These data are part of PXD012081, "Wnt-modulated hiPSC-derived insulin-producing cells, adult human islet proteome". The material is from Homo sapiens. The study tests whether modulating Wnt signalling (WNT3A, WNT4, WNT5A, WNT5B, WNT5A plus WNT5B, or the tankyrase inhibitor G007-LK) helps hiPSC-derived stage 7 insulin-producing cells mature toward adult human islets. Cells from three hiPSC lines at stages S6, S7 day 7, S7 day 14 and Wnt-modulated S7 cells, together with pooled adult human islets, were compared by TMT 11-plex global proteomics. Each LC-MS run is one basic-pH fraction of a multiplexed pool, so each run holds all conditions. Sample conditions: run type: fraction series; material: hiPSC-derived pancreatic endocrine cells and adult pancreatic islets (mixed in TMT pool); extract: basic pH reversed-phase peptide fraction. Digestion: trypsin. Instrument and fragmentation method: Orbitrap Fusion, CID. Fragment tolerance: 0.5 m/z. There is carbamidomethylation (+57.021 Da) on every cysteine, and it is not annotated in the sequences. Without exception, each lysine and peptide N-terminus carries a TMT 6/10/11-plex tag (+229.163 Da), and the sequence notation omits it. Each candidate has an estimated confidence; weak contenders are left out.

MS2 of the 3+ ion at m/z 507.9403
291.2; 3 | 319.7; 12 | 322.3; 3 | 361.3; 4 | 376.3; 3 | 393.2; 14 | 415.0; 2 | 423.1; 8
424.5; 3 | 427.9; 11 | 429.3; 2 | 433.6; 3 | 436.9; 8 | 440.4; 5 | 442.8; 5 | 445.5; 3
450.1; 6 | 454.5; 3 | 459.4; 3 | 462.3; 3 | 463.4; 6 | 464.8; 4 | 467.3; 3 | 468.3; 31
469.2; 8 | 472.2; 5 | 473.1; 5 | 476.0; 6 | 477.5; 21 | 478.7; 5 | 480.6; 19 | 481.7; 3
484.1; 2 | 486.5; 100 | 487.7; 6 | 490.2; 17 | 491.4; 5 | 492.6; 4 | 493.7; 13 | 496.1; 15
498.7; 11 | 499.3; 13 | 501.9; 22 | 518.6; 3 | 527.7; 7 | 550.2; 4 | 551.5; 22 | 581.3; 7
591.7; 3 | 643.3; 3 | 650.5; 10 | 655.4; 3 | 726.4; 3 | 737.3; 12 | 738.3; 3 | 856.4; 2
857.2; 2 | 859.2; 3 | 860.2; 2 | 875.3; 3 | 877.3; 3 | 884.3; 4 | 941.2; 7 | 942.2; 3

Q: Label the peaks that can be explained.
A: y2 +FR = 322.3; y3 +T = 423.1; y4 +Q = 551.5; y5 +V = 650.5; y6 +S = 737.3; y7 +M(ox) = 884.3; b2 +TH = 468.3; b3 +I = 581.3; b4^2+ +G = 319.7; b5^2+ +M(ox) = 393.2; b7^2+ +SV = 486.5; b6-18^2+ = 427.9; b7-18^2+ = 477.5; parent-18^3+ = 501.9; b2 isotope = 469.2; y6 isotope = 738.3

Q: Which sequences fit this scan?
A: THIGM(ox)SVQTFR (prob. 99%)